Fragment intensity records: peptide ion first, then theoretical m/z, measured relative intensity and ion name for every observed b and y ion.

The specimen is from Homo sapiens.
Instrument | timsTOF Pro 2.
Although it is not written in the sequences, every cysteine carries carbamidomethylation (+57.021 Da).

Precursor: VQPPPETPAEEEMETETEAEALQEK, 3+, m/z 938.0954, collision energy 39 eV
228.134:1000 (b2)
276.155:880 (y2)
404.214:690 (y3)
459.232:560 (y8^2+)
517.298:460 (y4)
588.335:780 (y5)
717.378:390 (y6)
749.383:320 (b7)
788.415:280 (y7)
819.364:650 (y14^2+)
917.457:840 (y8)
917.473:140 (b9)
1018.505:340 (y9)
1032.452:310 (y18^2+)
1147.548:750 (y10)
1175.558:450 (b11)
1293.076:510 (y23^2+)
1304.600:90 (b12)
1377.638:700 (y12)
1564.684:450 (b14)

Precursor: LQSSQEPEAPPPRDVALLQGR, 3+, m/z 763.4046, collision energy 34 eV
242.150:56 (b2)
329.182:753 (b3)
416.214:303 (b4)
544.273:197 (b5)
586.367:214 (y5)
611.357:433 (y11^2+)
659.883:478 (y12^2+)
673.315:332 (b6)
695.402:567 (y13^2+)
709.357:691 (b13^2+)
808.449:1000 (y15^2+)
872.971:427 (y16^2+)
899.411:382 (b8)
937.000:129 (y17^2+)
970.448:56 (b9)
980.516:399 (y18^2+)
1024.032:579 (y19^2+)

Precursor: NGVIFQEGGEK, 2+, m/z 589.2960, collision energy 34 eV
271.140:365 (b3)
333.177:326 (y3)
384.224:259 (b4)
390.198:987 (y4)
519.241:335 (y5)
647.299:339 (y6)
794.368:576 (y7)
907.452:1000 (y8)
1006.520:42 (y9)

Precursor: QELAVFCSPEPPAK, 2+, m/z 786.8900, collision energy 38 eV
371.193:985 (b3)
412.255:1000 (y4)
442.230:697 (b4)
638.351:651 (y6)
725.383:788 (y7)
848.397:621 (b7)
885.413:742 (y8)
935.429:424 (b8)
1032.482:924 (y9)
1131.550:227 (y10)
1258.577:545 (b11)

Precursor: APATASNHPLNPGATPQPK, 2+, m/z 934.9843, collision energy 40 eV
244.166:881 (y2)
372.224:667 (y3)
469.277:1000 (y4)
698.383:667 (y7)
1400.692:417 (b15)
1497.745:655 (b16)
1528.787:417 (y15)

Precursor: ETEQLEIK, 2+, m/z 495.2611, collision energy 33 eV
260.197:1000 (y2)
389.239:453 (y3)
502.324:758 (y4)
601.283:937 (b5)
630.382:558 (y5)
759.425:537 (y6)

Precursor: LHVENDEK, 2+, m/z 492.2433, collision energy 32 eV
251.150:1000 (b2)
276.155:794 (y2)
391.182:649 (y3)
479.261:835 (b4)
505.225:227 (y4)
634.268:412 (y5)
733.336:619 (y6)
870.395:103 (y7)

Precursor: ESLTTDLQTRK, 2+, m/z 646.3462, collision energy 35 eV
217.082:854 (b2)
330.166:792 (b3)
404.262:1000 (y3)
645.404:841 (y5)
647.288:561 (b6)
760.431:805 (y6)
861.479:573 (y7)
962.527:402 (y8)
1075.611:366 (y9)

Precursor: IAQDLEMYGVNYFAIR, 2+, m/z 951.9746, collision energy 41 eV
428.214:760 (b4)
506.309:990 (y4)
541.298:94 (b5)
669.372:771 (y5)
670.341:1000 (b6)
783.415:656 (y6)
801.381:677 (b7)
882.483:396 (y7)
939.505:406 (y8)
964.444:94 (b8)
1021.466:625 (b9)
1102.568:646 (y9)
1233.609:323 (y10)
1362.651:94 (y11)
1544.709:406 (b13)

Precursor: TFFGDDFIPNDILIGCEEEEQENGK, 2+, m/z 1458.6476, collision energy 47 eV
318.177:1000 (y3)
575.278:924 (y5)
683.267:682 (b6)
830.336:773 (b7)
943.420:803 (b8)
1308.501:849 (y11)
1534.669:136 (y13)
1608.794:136 (b14)

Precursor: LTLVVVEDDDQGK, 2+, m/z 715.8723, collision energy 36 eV
328.223:693 (b3)
427.292:1000 (b4)
447.220:760 (y4)
562.247:613 (y5)
677.274:160 (y6)
806.316:840 (y7)
905.385:613 (y8)
1004.453:813 (y9)
1103.521:626 (y10)
1216.606:867 (y11)

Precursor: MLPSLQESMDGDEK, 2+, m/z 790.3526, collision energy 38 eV
245.132:825 (b2)
542.301:408 (b5)
563.231:641 (y5)
670.359:1000 (b6)
781.303:262 (y7)
799.402:233 (b7)
910.346:631 (y8)
1038.404:107 (y9)
1151.489:359 (y10)
1238.521:466 (y11)
1335.573:485 (y12)

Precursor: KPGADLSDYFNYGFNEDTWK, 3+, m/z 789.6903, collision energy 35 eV
283.176:560 (b3)
333.192:489 (y2)
354.214:270 (b4)
434.240:809 (y3)
469.241:142 (b5)
470.214:759 (y7^2+)
474.227:553 (b9^2+)
498.725:539 (y8^2+)
547.761:567 (b10^2+)
549.267:468 (y4)
580.256:404 (y9^2+)
582.325:262 (b6)
604.783:418 (b11^2+)
678.309:262 (y5)
686.314:426 (b12^2+)
784.384:560 (b8)
792.344:404 (y12^2+)
792.352:695 (y6)
845.381:596 (b15^2+)
939.421:326 (y7)
947.447:1000 (b9)
967.416:426 (b17^2+)
996.442:596 (y8)
1094.515:255 (b10)
1159.505:333 (y9)
1208.558:454 (b11)
1273.548:369 (y10)
1371.622:255 (b12)
1420.617:199 (y11)